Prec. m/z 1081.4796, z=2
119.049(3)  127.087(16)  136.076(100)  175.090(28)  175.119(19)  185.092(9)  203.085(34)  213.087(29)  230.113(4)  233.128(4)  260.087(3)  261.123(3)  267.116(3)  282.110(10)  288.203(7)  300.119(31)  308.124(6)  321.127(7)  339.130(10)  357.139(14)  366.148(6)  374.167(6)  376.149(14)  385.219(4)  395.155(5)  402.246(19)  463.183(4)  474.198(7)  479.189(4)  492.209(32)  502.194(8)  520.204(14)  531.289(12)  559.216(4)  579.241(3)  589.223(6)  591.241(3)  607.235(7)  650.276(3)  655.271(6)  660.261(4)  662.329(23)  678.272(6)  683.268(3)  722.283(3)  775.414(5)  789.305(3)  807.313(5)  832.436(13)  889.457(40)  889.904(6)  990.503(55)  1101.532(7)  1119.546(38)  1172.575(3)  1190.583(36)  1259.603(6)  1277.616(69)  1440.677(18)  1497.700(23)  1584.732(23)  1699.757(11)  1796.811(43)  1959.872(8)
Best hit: AMYPDSGYSAETGGIMENLR, probability 99%
Modifications: none; Chemical formula: C91H140N24O33S2; Monoisotopic mass: 2160.9456 Da; Error: -0.4 ppm; Explained intensity: 85%; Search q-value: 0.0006; Precursor neutral mass: 2160.945 Da
Peak assignments: 136.076 imm Y, 175.090 a2, 175.119 y1, 185.092 int PD-CO, 203.085 b2, 213.087 int PD, 233.128 int YP-CO, 260.087 int DSG, 261.123 int YP, 282.110 int PDS-H2O, 288.203 y2, 300.119 int PDS, 308.124 int SGY, 357.139 int PDSG, 366.148 b3, 376.149 int YPD, 385.219 y3-NH3, 395.155 int SGYS, 402.246 y3, 463.183 int YPDS, 520.204 int PDSGY, 531.289 y4, 607.235 int PDSGYS, 662.329 y5, 722.283 b7, 775.414 y6, 832.436 y7, 889.457 y8, 889.904 y17-H2O^2+, 990.503 y9, 1101.532 y10-H2O, 1119.546 y10, 1172.575 y11-H2O, 1190.583 y11, 1259.603 y12-H2O, 1277.616 y12, 1440.677 y13, 1497.700 y14, 1584.732 y15, 1699.757 y16, 1796.811 y17, 1959.872 y18

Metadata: Species listed for the study: Spodoptera frugiperda and Trichoplusia ni. Sample conditions: strain: Sf21; material: cells; extract: tryptic peptides, high pH reversed-phase prefractionated; method: MaxQuant Andromeda peak list, HCD FTMS. Enzyme: trypsin. Multiply charged fragments may be listed at their singly charged m/z, since the data were charge-deconvoluted.